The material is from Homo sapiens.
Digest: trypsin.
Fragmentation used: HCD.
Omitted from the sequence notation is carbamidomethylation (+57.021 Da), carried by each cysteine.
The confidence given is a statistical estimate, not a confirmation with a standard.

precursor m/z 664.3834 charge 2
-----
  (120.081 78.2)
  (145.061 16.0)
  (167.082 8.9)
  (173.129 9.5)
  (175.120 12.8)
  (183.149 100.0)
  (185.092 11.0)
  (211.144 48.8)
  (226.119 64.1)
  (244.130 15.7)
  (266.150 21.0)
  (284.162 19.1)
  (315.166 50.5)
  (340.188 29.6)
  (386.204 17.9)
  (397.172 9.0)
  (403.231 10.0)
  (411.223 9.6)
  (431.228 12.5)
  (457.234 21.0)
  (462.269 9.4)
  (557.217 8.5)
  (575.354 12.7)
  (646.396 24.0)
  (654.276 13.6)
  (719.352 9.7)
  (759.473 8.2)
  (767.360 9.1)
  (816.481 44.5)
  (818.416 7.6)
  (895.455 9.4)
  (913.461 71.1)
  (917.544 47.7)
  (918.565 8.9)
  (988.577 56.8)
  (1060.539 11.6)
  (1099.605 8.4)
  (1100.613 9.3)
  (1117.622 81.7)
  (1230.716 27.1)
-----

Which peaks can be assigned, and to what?
175.120 [y1]; 462.269 [y4]; 575.354 [y5]; 646.396 [y6]; 759.473 [y7]; 917.544 [y9]; 988.577 [y10]; 1117.622 [y11]; 1230.716 [y12]; 211.144 [b2]; 340.188 [b3]; 411.223 [b4]; 1099.605 [y11-H2O]; 1100.613 [y11-NH3]; 183.149 [a2]

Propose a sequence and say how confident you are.
PLEATGLALSSLR [firm, 99%]

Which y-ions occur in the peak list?
y1, y4, y5, y6, y7, y9, y10, y11 and y12.